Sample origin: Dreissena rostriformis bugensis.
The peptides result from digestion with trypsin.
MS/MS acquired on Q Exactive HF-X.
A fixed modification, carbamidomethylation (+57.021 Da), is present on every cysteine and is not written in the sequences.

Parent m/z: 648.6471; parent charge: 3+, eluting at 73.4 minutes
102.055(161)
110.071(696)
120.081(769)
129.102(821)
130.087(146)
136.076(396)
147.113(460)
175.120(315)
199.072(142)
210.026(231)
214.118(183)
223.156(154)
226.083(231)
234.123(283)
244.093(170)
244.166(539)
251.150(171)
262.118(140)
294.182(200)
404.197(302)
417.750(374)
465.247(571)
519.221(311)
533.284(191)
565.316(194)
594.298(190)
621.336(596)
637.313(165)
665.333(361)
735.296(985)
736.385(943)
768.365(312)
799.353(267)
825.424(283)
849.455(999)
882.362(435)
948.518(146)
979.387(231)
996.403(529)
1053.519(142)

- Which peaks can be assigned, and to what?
  102.055 immonium E, 110.071 immonium H, 120.081 immonium F, 129.102 y1-H2O, 130.087 y1-NH3, 147.113 y1, 214.118 internal VN, 234.123 internal NF-CO, 244.166 y2, 262.118 internal NF, 404.197 y3, 519.221 y4, 594.298 b6, 665.333 b7, 735.296 y6, 849.455 b9, 882.362 y7, 948.518 b10, 979.387 y8-NH3, 996.403 y8

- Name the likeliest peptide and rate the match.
  VQTHGAAALVNFSEDCPK
ID confidence: very strong, 99%

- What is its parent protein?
  Uncharacterized protein (DPMN_136700, A0A9D4G1C6, Dreissena polymorpha), residues 9 to 26.